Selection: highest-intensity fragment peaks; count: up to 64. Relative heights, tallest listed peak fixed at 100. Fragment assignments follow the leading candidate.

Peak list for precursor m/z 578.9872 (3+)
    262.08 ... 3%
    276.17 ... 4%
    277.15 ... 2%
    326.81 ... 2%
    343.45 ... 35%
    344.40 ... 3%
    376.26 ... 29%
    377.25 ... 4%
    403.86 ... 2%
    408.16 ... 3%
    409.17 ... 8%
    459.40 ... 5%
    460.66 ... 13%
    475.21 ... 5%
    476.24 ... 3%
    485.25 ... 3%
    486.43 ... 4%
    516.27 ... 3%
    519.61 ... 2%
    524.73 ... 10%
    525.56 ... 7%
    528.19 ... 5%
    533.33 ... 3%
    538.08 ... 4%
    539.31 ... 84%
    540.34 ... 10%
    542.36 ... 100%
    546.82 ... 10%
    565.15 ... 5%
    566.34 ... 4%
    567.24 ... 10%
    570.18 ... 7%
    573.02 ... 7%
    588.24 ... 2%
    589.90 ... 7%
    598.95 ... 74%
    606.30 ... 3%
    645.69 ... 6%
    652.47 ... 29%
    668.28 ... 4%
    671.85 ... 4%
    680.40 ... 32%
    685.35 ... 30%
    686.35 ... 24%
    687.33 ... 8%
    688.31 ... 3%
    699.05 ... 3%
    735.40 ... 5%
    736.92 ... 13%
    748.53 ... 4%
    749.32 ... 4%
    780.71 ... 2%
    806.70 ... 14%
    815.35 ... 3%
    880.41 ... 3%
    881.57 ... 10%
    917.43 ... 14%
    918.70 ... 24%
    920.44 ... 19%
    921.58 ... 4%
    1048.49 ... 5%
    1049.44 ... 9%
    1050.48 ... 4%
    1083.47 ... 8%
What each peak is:
y_1	376.26
y_1 M+1	377.25
b_5^2+	403.86
b_6^2+	460.66
y_2	539.31
y_2 M+1	540.34
b_7^2+	542.36
b_8^2+	598.95
b_3	606.30
y_3	652.47
b_9^2+	680.40
b_4	735.40
b_6	920.44
b_6 M+1	921.58
b_7	1083.47
Peptide: (+229.16)-NVYEANYLYK(+229.16)
Confidence: 0.99
Formula: C76[13C]8H125N15[15N]2O22
Monoisotopic mass: 1733.9394 Da
Precursor error: +0.2 ppm
Explained intensity: 54%
Backbone bonds with an ion: 7 of 9
Residues the ladder does not order: N1-Y3

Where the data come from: The sample originates from Paratrimastix pyriformis. Conditions of this sample: material: cells; tmt channels: differential centrifugation subcellular fractions (LOPIT). The digest was prepared with trypsin. Spectra were acquired by CID fragmentation; the instrument was Orbitrap Fusion. Expect fragment mass errors of up to 0.5 m/z.